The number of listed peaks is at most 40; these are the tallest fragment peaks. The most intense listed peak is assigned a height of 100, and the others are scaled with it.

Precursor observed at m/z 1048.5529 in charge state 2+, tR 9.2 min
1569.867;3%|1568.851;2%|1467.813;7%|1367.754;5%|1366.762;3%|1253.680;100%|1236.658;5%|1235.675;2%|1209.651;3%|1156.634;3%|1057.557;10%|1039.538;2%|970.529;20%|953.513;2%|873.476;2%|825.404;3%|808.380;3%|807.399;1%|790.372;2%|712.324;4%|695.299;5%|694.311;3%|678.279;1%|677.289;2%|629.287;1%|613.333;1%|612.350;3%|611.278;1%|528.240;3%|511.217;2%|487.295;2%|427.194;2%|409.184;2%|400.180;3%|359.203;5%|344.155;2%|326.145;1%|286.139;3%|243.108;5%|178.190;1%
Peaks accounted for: int. NQ at 243.108, b3 at 286.139, int. NQT-H2O at 326.145, int. NQT at 344.155, y3 at 359.203, b4 at 400.180, y4 at 487.295, b5-NH3 at 511.217, b5 at 528.240, b6-H2O at 611.278, b6 at 629.287, b7-H2O at 712.324, b8-H2O at 825.404, y8 at 873.476, y9 at 970.529, b10 at 1039.538, y10 at 1057.557, y11 at 1156.634, y12-H2O at 1235.675, y12-NH3 at 1236.658, y12 at 1253.680, y13 at 1366.762, y14 at 1467.813, y15 at 1568.851, y15 13C at 1569.867
Best hit: DGLNQTTIPVSPPSTTKPSR (very high, 99%)
Modifications: none; Formula: C89H150N26O32; Calculated mass: 2095.0909 Da; Intensity explained: 85%; Cleavages seen: 12 of 19; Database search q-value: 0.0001; Neutral mass: 2095.091 Da; Residues whose order the peaks leave open: D1-L3, P13-T16, P18-R20

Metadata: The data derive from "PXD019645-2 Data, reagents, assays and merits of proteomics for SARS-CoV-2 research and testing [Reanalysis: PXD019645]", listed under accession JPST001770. Enzymatic digestion was performed using trypsin. MS instrument: Orbitrap Fusion Lumos.